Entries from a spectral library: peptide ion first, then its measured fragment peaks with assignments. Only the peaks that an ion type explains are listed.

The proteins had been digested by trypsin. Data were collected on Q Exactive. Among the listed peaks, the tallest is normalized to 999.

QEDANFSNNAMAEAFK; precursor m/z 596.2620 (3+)
{101.071, 35} = a1
{102.055, 50} = imm E
{104.053, 97} = imm M
{120.081, 999} = imm F
{129.102, 149} = y1-H2O
{130.086, 82} = y1-NH3
{147.112, 176} = y1
{175.089, 47} = internal AM-CO
{184.071, 38} = internal SN-H2O
{186.087, 60} = internal AN
{201.085, 75} = internal AE
{202.081, 55} = internal SN
{203.085, 62} = internal AM
{229.093, 45} = internal NN
{241.082, 76} = b2-NH3
{294.182, 38} = y2
{356.108, 132} = b3-NH3
{365.218, 170} = y3
{373.135, 38} = b3
{387.161, 36} = internal SNNA
{403.163, 82} = internal AMAE
{426.160, 55} = b4-H2O
{427.145, 85} = b4-NH3
{444.172, 63} = b4
{476.249, 48} = y4-H2O
{494.259, 138} = y4
{540.204, 195} = b5-H2O
{541.193, 96} = b5-NH3
{558.214, 258} = b5
{565.296, 468} = y5
{687.273, 40} = b6-H2O
{688.256, 80} = b6-NH3
{696.339, 220} = y6
{767.376, 91} = y7
{864.388, 39} = y8-NH3
{881.417, 115} = y8
{978.436, 71} = y9-NH3
{995.460, 87} = y9
{1065.459, 40} = y10-NH3
Confidence: 99%

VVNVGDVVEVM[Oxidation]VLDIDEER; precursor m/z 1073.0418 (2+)
{171.148, 683} = a2
{175.118, 999} = y1
{199.143, 814} = b2
{313.189, 467} = b3
{384.262, 412} = a4
{386.167, 410} = internal NVGD
{412.255, 484} = b4
{433.204, 401} = y3
{567.278, 328} = b6-NH3
{584.298, 724} = b6
{661.318, 413} = y5
{776.349, 366} = y6
{889.421, 696} = y7
{988.485, 349} = y8
{1135.526, 607} = y9
{1170.595, 351} = y10-CH4SO
{1234.593, 357} = y10
{1299.644, 447} = y11-CH4SO
{1363.640, 551} = y11
{1398.708, 329} = y12-CH4SO
{1462.711, 390} = y12
{1733.816, 324} = y15
Confidence: 99%

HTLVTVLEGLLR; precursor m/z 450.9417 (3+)
{102.055, 183} = imm E
{110.071, 224} = imm H
{158.092, 44} = y1-NH3
{173.128, 105} = internal VT-CO
{175.118, 435} = y1
{201.123, 46} = internal VT
{215.139, 157} = internal TL
{239.114, 179} = b2
{243.134, 67} = internal LE
{288.204, 29} = y2
{352.197, 73} = b3
{401.287, 68} = y3
{433.258, 46} = b4-H2O
{441.280, 32} = y4-NH3
{458.307, 895} = y4
{534.302, 535} = b5-H2O
{552.313, 279} = b5
{569.339, 134} = y5-H2O
{587.350, 999} = y5
{623.386, 49} = a6
{633.371, 280} = b6-H2O
{651.381, 169} = b6
{700.433, 194} = y6
Confidence: 99%

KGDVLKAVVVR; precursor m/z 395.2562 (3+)
{112.087, 137} = imm R-NH3
{158.092, 107} = y1-NH3
{175.118, 999} = y1
{263.673, 107} = y5-NH3++
{373.255, 398} = y3
{383.192, 238} = b4-NH3
{472.322, 370} = y4
{485.306, 109} = a5
{513.302, 126} = b5
{543.359, 889} = y5
Confidence: 99%